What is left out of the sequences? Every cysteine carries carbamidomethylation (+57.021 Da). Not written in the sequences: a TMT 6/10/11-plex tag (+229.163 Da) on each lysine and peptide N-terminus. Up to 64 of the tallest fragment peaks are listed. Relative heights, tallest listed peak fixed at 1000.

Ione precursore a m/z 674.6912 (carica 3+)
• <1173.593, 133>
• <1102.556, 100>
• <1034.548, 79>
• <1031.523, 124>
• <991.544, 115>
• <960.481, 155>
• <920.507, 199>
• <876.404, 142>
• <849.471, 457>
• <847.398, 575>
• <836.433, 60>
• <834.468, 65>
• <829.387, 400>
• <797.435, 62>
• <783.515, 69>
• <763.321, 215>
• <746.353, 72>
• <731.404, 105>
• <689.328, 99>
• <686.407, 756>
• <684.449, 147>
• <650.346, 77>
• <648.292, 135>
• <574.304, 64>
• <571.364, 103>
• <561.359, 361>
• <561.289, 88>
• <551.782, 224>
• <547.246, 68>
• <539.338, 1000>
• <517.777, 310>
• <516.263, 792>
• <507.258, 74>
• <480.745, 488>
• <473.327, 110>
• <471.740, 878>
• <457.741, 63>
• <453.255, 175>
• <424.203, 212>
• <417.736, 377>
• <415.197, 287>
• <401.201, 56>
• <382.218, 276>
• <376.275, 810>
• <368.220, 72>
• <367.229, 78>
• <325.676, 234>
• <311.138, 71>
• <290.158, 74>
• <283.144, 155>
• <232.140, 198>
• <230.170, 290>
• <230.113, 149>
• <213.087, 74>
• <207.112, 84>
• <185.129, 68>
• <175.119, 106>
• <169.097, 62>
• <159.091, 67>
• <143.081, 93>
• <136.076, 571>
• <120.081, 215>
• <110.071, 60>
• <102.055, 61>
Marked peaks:
| m/z | ion |
|---|---|
| 102.055 | imm. E |
| 120.081 | imm. F |
| 136.076 | imm. Y |
| 143.081 | AA internal |
| 185.129 | LA internal |
| 230.170 | whole tag |
| 283.144 | YF-CO internal |
| 311.138 | YF internal |
| 376.275 | y1 |
| 539.338 | y2 |
| 574.304 | b3 |
| 686.407 | y3 |
| 689.328 | b4 |
| 746.353 | b5 |
| 829.387 | b6-H2O |
| 847.398 | b6 |
| 849.471 | y4 |
| 920.507 | y5 |
| 960.481 | b7 |
| 991.544 | y6 |
| 1031.523 | b8 |
| 1102.556 | b9 |
| 1173.593 | b10 |
First choice: NTEDGTLAAAYFYK, 99%
Calculated monoisotopic mass: 2021.0512 Da
Error: +0.3 ppm
Explained intensity: 47%
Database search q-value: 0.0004
Protein match: Adenylate kinase (adk, A0A6P1ZIH6)
Taxon: Oceanidesulfovibrio marinus
Neutral mass: 2021.052 Da
Order taken from the database: N1-E3

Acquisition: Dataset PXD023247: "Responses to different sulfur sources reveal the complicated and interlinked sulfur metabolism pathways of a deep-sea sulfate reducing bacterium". Material from Oceanidesulfovibrio marinus was analysed. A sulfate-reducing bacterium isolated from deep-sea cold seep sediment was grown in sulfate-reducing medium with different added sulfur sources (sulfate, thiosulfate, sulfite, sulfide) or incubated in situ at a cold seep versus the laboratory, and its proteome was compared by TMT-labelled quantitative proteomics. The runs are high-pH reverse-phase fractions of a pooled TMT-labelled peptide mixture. Protease: trypsin. Fragment spectra were generated by HCD and measured on Q Exactive Plus.